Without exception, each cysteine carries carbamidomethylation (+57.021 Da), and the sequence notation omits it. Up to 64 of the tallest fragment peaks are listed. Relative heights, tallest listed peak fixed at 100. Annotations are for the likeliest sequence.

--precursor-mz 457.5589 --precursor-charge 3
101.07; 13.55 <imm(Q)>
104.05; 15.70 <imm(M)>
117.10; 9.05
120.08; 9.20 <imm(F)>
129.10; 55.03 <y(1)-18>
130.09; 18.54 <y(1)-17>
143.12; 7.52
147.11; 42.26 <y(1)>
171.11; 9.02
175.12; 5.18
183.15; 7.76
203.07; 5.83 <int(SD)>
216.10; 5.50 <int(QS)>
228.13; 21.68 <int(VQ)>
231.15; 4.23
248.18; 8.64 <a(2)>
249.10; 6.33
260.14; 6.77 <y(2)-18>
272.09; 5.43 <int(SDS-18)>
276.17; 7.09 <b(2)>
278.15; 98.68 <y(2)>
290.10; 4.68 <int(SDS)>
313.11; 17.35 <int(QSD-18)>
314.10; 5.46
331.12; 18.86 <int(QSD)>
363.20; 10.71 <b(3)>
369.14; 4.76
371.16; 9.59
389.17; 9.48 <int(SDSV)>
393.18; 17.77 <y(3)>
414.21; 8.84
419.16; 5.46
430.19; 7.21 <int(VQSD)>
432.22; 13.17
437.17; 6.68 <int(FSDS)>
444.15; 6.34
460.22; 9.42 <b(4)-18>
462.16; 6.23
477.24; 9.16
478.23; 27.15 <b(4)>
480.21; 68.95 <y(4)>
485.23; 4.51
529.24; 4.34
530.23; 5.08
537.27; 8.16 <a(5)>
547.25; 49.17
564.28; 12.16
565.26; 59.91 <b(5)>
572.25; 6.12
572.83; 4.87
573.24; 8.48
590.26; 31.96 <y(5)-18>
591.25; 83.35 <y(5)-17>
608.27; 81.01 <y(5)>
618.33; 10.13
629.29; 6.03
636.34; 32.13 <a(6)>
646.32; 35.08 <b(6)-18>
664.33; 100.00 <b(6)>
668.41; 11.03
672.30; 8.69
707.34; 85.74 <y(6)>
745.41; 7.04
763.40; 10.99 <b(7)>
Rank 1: KFSDSVVQSDMK
Conf.: firm, 99%
PTMs: none
Error: +0.1 ppm
Share of listed intensity explained: 80%
Bond coverage: 10 of 11
Residues the ladder does not order: K1-F2

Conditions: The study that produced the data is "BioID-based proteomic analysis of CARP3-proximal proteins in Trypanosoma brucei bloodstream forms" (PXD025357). The sample derives from Trypanosoma brucei. Recorded for this sample: material: cells; time: bloodstream form. The proteins underwent trypsin digestion. Instrument for these spectra: Q Exactive. These are deconvoluted peaks, so an ion of higher charge, the precursor included, can appear at its 1+ m/z.